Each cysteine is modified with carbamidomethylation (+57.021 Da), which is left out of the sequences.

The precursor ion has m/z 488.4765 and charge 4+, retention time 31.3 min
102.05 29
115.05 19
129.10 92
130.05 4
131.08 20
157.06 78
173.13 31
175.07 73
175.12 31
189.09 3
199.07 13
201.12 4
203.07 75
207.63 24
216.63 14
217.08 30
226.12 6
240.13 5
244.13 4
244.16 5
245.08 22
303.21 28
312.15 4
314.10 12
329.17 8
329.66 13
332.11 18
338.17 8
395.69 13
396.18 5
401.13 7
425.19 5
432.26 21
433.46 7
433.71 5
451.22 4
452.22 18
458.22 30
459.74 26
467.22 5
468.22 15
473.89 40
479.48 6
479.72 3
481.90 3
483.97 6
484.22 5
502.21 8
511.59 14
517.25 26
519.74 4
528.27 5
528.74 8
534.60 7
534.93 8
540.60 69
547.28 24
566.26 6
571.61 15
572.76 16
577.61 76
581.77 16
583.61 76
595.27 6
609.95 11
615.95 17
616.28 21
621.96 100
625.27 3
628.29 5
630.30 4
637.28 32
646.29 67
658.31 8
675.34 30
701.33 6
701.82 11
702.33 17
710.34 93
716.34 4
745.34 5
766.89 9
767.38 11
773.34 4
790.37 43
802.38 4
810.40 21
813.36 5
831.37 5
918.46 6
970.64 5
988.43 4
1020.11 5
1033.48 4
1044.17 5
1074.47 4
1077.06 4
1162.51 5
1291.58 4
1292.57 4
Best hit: SDESIKEEDKDQDEKR (very high)
PTMs: none
Molecular formula: C77H127N23O36
Mass error: -2.3 ppm
Share of listed intensity explained: 66%
Taxon: Homo sapiens
Measured neutral mass: 1949.877 Da
Residues the ladder does not order: none
Assigned peaks:
175.12 → y1
303.21 → y2
432.26 → y3
216.63 → y3++
547.28 → y4
675.34 → y5
338.17 → y5++
790.37 → y6
395.69 → y6++
918.46 → y7
459.74 → y7++
517.25 → y8++
581.77 → y9++
1291.58 → y10
646.29 → y10++
710.34 → y11++
473.89 → y11+++
511.59 → y12+++
810.40 → y13++
540.60 → y13+++
583.61 → y14+++
621.96 → y15+++
203.07 → b2
332.11 → b3
207.63 → y3-H2O++
658.31 → y5-NH3
329.17 → y5-H2O++
329.66 → y5-NH3++
773.34 → y6-NH3
451.22 → y7-NH3++
637.28 → y10-H2O++
701.33 → y11-H2O++
701.82 → y11-NH3++
314.10 → b3-H2O
401.13 → b4-H2O
175.07 → a2
483.97 → p-H2O++++
484.22 → p-NH3++++
173.13 → int SI-CO
189.09 → int ES-CO
199.07 → int ES-H2O
201.12 → int SI
217.08 → int ES
244.13 → int DK
245.08 → int DE
502.21 → int KEED
102.05 → imm. E
702.33 → y11-NH3++ isotope

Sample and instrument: The sample was taken from Homo sapiens. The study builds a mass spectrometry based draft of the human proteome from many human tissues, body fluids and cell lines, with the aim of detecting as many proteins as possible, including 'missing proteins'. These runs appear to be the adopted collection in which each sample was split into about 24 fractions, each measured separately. The protein sample was treated with trypsin for digestion. Frag. method: HCD.